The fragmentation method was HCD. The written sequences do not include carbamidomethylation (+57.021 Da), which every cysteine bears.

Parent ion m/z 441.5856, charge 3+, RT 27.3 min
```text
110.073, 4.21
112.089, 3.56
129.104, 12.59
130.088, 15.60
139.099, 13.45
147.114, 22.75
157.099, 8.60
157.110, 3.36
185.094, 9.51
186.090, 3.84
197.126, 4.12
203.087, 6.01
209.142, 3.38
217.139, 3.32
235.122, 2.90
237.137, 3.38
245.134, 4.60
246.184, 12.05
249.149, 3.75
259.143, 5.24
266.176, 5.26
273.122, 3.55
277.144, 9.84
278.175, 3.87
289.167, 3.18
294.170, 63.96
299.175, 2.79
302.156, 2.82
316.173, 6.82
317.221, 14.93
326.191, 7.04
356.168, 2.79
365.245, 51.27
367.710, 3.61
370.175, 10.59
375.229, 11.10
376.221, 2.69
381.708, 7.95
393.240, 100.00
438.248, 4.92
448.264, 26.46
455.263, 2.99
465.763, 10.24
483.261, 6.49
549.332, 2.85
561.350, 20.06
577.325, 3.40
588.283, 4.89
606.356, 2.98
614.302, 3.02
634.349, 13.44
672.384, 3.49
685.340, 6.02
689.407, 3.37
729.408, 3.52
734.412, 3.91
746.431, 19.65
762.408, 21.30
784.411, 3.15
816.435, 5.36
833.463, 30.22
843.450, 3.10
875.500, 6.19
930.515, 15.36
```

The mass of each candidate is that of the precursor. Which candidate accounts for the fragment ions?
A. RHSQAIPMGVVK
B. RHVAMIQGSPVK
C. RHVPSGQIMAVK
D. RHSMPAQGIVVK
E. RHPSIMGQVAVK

Candidate C. Compare the matched b and y ions: 3 for A, 6 for B, 19 for C, 3 for D and 4 for E.

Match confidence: 0.99
Fragment annotation: 147.11 y1; 246.18 y2; 317.22 y3; 448.26 y4; 561.35 y5; 689.41 y6; 746.43 y7; 833.46 y8; 930.52 y9; 465.76 y9 2+; 294.17 b2; 393.24 b3; 197.13 b3 2+; 577.33 b5; 289.17 b5 2+; 634.35 b6; 762.41 b7; 381.71 b7 2+; 875.50 b8; 438.25 b8 2+; 129.10 y1-H2O; 130.09 y1-NH3; 672.38 y6-NH3; 729.41 y7-NH3; 816.44 y8-NH3; 277.14 b2-NH3; 375.23 b3-H2O; 237.14 b4-NH3 2+; 266.18 a2; 365.25 a3; 549.33 a5; 606.36 a6; 734.41 a7; 157.10 internal PS-CO; 185.09 internal PS; 186.09 internal GQ; 203.09 internal MA; 217.14 internal IM-CO; 245.13 internal IM; 273.12 internal SGQ; 299.18 internal GQI; 302.16 internal MAV; 316.17 internal IMA; 370.18 internal PSGQ; 483.26 internal PSGQI; 614.30 internal PSGQIM; 110.07 Imm-H; 112.09 Imm-R-NH3